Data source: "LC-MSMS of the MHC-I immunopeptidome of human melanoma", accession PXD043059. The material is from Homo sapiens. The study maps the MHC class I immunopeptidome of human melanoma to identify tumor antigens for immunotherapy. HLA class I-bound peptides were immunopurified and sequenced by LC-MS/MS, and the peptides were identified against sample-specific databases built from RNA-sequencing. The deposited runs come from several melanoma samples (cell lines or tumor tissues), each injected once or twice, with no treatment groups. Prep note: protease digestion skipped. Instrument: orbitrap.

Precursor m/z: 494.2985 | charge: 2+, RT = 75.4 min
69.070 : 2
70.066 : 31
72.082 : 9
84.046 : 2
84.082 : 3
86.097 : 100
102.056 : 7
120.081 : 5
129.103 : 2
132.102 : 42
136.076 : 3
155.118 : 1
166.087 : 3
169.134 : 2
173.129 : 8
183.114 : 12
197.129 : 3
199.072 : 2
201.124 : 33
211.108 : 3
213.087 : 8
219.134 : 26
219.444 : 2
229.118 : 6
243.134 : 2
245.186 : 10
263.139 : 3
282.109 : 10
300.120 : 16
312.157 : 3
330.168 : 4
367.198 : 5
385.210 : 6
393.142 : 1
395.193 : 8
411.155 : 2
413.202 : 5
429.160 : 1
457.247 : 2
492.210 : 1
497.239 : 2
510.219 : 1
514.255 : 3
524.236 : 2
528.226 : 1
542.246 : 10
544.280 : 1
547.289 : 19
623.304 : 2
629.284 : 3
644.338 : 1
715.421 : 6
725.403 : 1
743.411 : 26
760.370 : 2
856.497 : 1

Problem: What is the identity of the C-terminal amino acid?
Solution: Leucine or isoleucine (L/I)

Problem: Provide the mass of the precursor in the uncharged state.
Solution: The value is 986.582 Da, the product of (m/z − 1.00728) and 2.

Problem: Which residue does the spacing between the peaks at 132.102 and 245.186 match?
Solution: Observed difference: 113.084. Matching residue: leucine or isoleucine (L/I). Residue mass: 113.084.

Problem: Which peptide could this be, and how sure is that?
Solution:
* KASPYPVIL (98%)

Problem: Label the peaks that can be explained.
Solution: 70.07 (immonium P) | 72.08 (immonium V) | 84.08 (immonium K-NH3) | 86.10 (immonium L/I) | 132.10 (y1) | 136.08 (immonium Y) | 169.13 (int. PV-CO) | 183.11 (b2-NH3) | 197.13 (int. PV) | 245.19 (y2) | 367.20 (b4-NH3) | 457.25 (int. PYPV) | 547.29 (b5) | 644.34 (b6) | 725.40 (b7-H2O) | 743.41 (b7) | 856.50 (b8)

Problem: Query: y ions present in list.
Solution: y1 and y2.

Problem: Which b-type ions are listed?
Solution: b5, b6, b7 and b8.

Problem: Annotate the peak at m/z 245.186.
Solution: What appears at m/z 245.186 is y2, namely the last 2 residues (IL), charge 1+.